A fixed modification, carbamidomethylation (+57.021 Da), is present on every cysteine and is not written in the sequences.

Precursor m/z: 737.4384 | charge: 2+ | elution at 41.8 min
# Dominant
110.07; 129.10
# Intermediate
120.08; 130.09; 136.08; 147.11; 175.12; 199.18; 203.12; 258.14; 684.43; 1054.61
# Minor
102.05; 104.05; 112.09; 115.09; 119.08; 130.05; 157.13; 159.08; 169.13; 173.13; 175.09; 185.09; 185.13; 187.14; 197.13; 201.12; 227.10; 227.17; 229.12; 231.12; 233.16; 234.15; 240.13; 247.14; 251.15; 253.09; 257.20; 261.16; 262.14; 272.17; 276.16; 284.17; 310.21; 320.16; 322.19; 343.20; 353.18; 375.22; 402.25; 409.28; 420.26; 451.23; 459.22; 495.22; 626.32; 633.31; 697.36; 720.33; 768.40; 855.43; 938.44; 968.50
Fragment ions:
129.10: y1-18
136.08: imm(Y)
147.11: y1
684.43: y6
130.09: y1-17
1054.61: y10
258.14: y2-18
310.21: internal-PVI
420.26: b3
102.05: imm(E)
375.22: y3
257.20: b2
276.16: y2
402.25: b3-18
409.28: internal-VPVI
Top hit: KKYPSSVPVIVEK 99%
Modified residues: none; Chemical formula: C69H116N16O19; Backbone bonds with an ion: 6 of 12; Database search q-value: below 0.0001; Organism: Schistosoma mansoni; Measured neutral mass: 1472.862 Da; Residues whose order the peaks leave open: P4-V7, P8-I10

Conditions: The sample material stems from Schistosoma mansoni. Sample conditions: material: male posterior third (back end); time: adult, 45 days after mouse infection; sex: male. The protease here was trypsin.